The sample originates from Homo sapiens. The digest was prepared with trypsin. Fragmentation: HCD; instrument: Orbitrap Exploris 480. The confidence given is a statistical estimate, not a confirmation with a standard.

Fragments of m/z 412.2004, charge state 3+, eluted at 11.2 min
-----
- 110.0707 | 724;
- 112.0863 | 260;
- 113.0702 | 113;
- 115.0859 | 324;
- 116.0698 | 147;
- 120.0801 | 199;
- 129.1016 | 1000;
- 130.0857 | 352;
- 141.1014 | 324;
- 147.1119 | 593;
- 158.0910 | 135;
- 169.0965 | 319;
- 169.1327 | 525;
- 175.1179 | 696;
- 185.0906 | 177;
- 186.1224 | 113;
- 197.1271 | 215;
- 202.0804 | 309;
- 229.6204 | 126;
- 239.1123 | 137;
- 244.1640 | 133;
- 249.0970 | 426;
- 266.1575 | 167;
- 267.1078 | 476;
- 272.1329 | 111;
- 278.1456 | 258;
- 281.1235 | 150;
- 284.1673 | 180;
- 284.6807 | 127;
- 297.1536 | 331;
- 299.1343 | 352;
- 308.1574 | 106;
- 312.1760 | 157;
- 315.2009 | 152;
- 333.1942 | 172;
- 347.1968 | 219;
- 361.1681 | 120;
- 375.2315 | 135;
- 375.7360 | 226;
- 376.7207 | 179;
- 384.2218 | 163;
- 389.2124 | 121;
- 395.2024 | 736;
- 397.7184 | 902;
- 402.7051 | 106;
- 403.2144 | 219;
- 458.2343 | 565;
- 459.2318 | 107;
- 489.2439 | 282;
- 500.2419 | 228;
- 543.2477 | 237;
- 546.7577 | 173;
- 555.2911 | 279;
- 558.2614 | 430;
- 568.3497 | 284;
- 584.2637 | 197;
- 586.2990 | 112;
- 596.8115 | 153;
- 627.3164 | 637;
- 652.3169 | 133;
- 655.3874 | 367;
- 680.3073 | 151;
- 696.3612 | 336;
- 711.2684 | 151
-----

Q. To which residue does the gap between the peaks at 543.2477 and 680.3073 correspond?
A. Gap of 137.0596 observed, consistent with residue mass 137.0589 for histidine (H).

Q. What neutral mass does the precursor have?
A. 1233.579 Da, which is the difference m/z − 1.00728 multiplied by 3.

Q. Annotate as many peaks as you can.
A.
mz,ion
175.12,y1 +R
458.23,y4 +PAD
229.62,y4²⁺
555.29,y5 +P
278.15,y5²⁺
489.24,y8²⁺ +ERH
546.76,y9²⁺ +D
543.25,b5
272.13,b5²⁺
680.31,b6 +H
158.09,y1-NH3
115.09,a2
652.32,a6
110.07,H immonium
112.09,R-NH3 immonium

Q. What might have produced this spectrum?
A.
- AADERHPPADR (confidence 0.99)

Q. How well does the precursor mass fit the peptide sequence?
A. The m/z should be 412.2023 in theory, so the error is -4.6 ppm.